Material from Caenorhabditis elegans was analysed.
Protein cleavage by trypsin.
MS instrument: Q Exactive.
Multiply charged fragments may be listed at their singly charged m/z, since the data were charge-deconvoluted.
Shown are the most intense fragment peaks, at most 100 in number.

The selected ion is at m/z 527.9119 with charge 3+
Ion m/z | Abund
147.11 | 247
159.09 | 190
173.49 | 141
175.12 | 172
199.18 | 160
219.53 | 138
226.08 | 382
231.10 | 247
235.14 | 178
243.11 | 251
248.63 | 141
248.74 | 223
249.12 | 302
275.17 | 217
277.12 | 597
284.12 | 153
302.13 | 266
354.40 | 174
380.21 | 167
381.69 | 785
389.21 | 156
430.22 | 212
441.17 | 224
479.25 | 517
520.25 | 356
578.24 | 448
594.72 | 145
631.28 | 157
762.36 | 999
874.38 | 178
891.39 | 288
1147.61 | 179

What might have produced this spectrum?
FETEAIENQMNQK [confident, 99%]

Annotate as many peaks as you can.
147.11 (y1); 275.17 (y2); 389.21 (y3); 520.25 (y4); 762.36 (y6); 891.39 (y7); 277.12 (b2); 578.24 (b5); 631.28 (y5-NH3); 874.38 (y7-NH3); 249.12 (a2); 231.10 (internal-ET); 243.11 (internal-NQ); 284.12 (internal-TEA-H2O); 302.13 (internal-TEA)

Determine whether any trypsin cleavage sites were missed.
There are none.

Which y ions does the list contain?
y1, y2, y3, y4, y6 and y7.

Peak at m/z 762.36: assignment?
Peak at m/z 762.36, assigned y6: the last 6 residues (NQMNQK), charge 1+.